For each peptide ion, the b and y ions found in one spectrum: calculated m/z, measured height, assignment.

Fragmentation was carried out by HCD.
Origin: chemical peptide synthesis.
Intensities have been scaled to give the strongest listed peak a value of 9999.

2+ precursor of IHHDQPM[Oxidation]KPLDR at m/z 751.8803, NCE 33
175.119|4099 = y1
251.150|7099 = b2
388.209|3200 = b3
500.283|3100 = y4
503.236|2099 = b4
626.809|9999 = y10++
631.295|1999 = b5
695.338|3798 = y11++
872.466|3300 = y7
1000.524|2700 = y8
1003.478|500 = b8
1115.551|2500 = y9
1252.610|2800 = y10

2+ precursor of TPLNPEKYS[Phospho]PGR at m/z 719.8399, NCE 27
175.119|1999 = y1
199.108|1100 = b2
312.192|1500 = b3
329.193|9799 = y3
426.235|7699 = b4
496.192|1000 = y4
507.226|1100 = y8++
564.248|1800 = y9++
620.790|2900 = y10++
652.330|1000 = b6
669.316|2800 = y11++
1013.445|9999 = y8
1127.488|2400 = y9
1240.572|1200 = y10

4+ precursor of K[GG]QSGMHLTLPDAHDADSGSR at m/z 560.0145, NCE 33
175.119|500 = y1
319.172|200 = y3
371.204|600 = b2
392.182|1500 = b6++
406.204|3401 = y4
422.681|3200 = y8++
448.724|500 = b7++
458.199|5800 = y9++
499.248|800 = b8++
515.257|300 = b4
515.713|400 = y10++
521.231|1400 = y5
531.253|800 = y15+++
549.263|200 = b14+++
555.790|600 = b9++
564.239|9999 = y11++
592.269|3401 = y6
593.941|300 = y17+++
620.781|1800 = y12++
622.951|3200 = y18+++
646.298|1400 = b5
661.830|400 = b11++
665.638|600 = y19+++
671.305|2199 = y13++
697.348|300 = b12++
707.295|7001 = y7
727.847|1400 = y14++
783.357|900 = b6
796.377|600 = y15++
844.354|1500 = y8
896.441|200 = b7
915.391|900 = y9
997.488|300 = b8
1030.418|400 = y10
1110.572|300 = b9
1127.471|2400 = y11

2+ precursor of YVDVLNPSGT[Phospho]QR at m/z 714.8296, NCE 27
175.119|400 = y1
263.139|2300 = b2
303.178|1100 = y2
363.153|200 = y6++
378.166|5800 = b3
420.174|300 = y7++
477.234|3100 = b4
484.192|200 = y3
541.213|400 = y4
583.764|300 = y10++
590.318|1899 = b5
633.298|200 = y11++
704.361|1300 = b6
725.298|9999 = y6
839.341|5400 = y7
952.425|4599 = y8
1051.493|900 = y9
1166.520|3300 = y10

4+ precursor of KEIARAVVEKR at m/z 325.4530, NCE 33
175.119|9999 = y1
258.145|400 = b2
266.166|300 = y4++
299.687|700 = b5++
303.214|9901 = y2
384.740|600 = b7++
429.269|500 = y7++
432.257|7597 = y3
464.788|7402 = y8++
521.330|1999 = y9++
531.325|3798 = y4
598.367|600 = b5
630.393|700 = y5
701.430|1000 = y6

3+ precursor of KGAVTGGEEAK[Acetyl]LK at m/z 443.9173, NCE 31
147.113|3300 = y1
229.142|100 = b5++
251.173|600 = y4++
257.161|1000 = b3
260.197|5400 = y2
356.229|4299 = b4
430.302|6298 = y3
457.277|1600 = b5
501.340|9999 = y4
514.298|3300 = b6
571.320|6201 = b7
630.382|9198 = y5
700.362|5297 = b8
759.425|1200 = y6
816.446|800 = y7
829.405|1400 = b9
873.468|1100 = y8
900.442|500 = b10

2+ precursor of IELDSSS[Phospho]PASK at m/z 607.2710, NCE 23
147.113|500 = y1
234.145|400 = y2
243.134|8900 = b2
356.218|1400 = b3
402.235|1000 = y4
471.245|900 = b4
486.208|1400 = y9++
550.729|500 = y10++
558.277|5400 = b5
569.233|600 = y5
645.309|300 = b6
656.265|900 = y6
743.297|2099 = y7
858.324|3798 = y8
971.408|9999 = y9
1100.451|800 = y10

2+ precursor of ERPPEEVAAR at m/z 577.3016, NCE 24
175.119|1000 = y1
286.151|4699 = b2
317.193|100 = y3
416.262|1300 = y4
434.730|1700 = y8++
454.727|300 = b8++
512.780|9999 = y9++
545.304|600 = y5
609.299|700 = b5
738.342|1200 = b6
771.400|100 = y7
837.410|300 = b7
868.452|6201 = y8
908.447|300 = b8
979.484|1000 = b9

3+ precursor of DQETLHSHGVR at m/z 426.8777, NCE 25
175.119|300 = y1
234.638|200 = y4++
244.093|2700 = b2
278.154|600 = y5++
331.209|900 = y3
346.683|2600 = y6++
373.135|300 = b3
403.225|1600 = y7++
453.749|4299 = y8++
468.268|700 = y4
474.183|100 = b4
518.270|9999 = y9++
555.300|1700 = y5
582.299|100 = y10++
692.359|700 = y6
805.443|100 = y7

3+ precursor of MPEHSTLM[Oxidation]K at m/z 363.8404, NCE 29
147.113|9999 = y1
294.148|3999 = y2
366.689|6000 = y6++
407.232|2199 = y3
431.210|1400 = y7++
479.737|5000 = y8++
508.280|1899 = y4
595.312|4599 = y5
732.371|4199 = y6
861.413|1700 = y7

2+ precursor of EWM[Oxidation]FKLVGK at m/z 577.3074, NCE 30
147.113|2400 = y1
204.134|9999 = y2
303.203|3601 = y3
416.287|1000 = y4
426.210|200 = b6++
463.165|300 = b3
610.233|500 = b4
738.328|1600 = b5
851.412|2500 = b6
950.480|2900 = b7
1007.502|1100 = b8

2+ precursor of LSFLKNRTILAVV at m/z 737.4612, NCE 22
118.086|200 = y1
217.155|600 = y2
288.192|200 = y3
348.192|200 = b3
401.276|200 = y4
461.276|300 = b4
537.327|500 = b9++
593.869|1500 = b10++
629.388|4799 = b11++
637.403|400 = y11++
678.922|9999 = b12++
680.919|200 = y12++
885.552|400 = y8
1013.647|200 = y9
1073.647|500 = b9
1186.731|300 = b10
1257.768|300 = b11